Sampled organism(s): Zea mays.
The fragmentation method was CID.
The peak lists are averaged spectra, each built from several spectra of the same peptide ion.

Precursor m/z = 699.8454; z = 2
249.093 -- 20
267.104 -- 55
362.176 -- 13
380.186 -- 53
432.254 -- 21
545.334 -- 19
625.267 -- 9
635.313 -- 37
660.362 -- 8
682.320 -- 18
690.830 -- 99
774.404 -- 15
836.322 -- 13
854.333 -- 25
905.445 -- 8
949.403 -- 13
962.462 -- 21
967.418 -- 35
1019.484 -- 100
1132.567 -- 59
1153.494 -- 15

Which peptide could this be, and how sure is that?
1. EHLGGMNDLWVK: high

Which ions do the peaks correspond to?
m/z 432.254: y3
m/z 545.334: y4
m/z 660.362: y5
m/z 774.404: y6
m/z 905.445: y7
m/z 962.462: y8
m/z 1019.484: y9
m/z 1132.567: y10
m/z 635.313: y11^2
m/z 267.104: b2
m/z 380.186: b3
m/z 625.267: b6
m/z 854.333: b8
m/z 967.418: b9
m/z 1153.494: b10
m/z 249.093: b2-H2O
m/z 362.176: b3-H2O
m/z 836.322: b8-H2O
m/z 949.403: b9-H2O
m/z 690.830: p-H2O^2

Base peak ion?
m/z 1019.484 corresponds to y9, i.e. the last 9 residues (GGMNDLWVK), charge 1+.

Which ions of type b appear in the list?
b2, b3, b6, b8, b9 and b10.

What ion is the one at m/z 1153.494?
m/z: 1153.494 | Ion: b10 | Description: the first 10 residues (EHLGGMNDLW), charge 1+

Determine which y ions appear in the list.
y3, y4, y5, y6, y7, y8, y9, y10 and y11.